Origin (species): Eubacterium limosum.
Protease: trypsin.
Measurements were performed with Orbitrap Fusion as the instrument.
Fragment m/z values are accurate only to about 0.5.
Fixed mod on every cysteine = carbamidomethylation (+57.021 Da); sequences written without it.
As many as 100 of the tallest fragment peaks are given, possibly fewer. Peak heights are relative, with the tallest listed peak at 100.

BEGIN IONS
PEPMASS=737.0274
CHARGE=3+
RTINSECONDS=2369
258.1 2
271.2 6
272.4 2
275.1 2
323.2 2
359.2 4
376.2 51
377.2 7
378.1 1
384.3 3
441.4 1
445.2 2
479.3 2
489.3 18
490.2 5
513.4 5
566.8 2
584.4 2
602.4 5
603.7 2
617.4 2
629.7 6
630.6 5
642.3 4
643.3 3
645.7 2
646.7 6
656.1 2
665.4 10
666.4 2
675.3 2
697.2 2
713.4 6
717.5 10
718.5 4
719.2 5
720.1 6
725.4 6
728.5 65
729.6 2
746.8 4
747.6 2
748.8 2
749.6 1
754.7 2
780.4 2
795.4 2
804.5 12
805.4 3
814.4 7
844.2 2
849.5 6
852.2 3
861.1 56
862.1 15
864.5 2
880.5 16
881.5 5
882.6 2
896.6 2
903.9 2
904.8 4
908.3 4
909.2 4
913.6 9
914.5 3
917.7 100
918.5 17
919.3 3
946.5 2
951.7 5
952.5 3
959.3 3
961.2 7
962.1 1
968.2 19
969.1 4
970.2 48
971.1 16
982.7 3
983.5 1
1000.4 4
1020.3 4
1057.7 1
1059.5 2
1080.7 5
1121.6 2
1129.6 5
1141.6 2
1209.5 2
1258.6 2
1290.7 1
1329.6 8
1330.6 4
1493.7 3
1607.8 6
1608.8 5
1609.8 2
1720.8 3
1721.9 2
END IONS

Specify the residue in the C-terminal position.
K, that is, lysine.

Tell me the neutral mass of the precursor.
2208.060 Da, which is the difference m/z − 1.00728 multiplied by 3.

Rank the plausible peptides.
NGVLEEATWEEAYDLITQK (0.99)

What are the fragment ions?
917.7: b16²⁺, 861.1: b15²⁺, 376.2: y3, 970.2: y16²⁺, 968.2: b17²⁺, 489.3: y4, 880.5: y7, 804.5: b14²⁺, 717.5: y6, 665.4: b12²⁺, 913.6: y15²⁺, 1329.6: b12, 377.2: y3 isotope, 814.4: b8, 1607.8: b14, 713.4: b7, 271.2: b3, 513.4: b5, 1080.7: y9, 951.7: y8, 490.2: y4 isotope, 1608.8: b14 isotope, 1129.6: b10, 602.4: y5, 881.5: y7 isotope, 718.5: y6 isotope, 1000.4: b9, 1330.6: b12 isotope, 642.3: b6, 1720.8: b15, 952.5: y8 isotope, 384.3: b4, 1258.6: b11, 1721.9: b15 isotope, 258.1: y2-NH3

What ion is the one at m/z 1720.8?
The ion observed at m/z 1720.8 is b15. It represents the first 15 residues (NGVLEEATWEEAYDL), charge 1+.

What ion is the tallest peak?
The peak at m/z 917.7 is the ion b16²⁺, which here means the first 16 residues (NGVLEEATWEEAYDLI), charge 2+.

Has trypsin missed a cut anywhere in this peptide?
Zero.

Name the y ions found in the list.
y3, y4, y5, y6, y7, y8, y9, y15 and y16.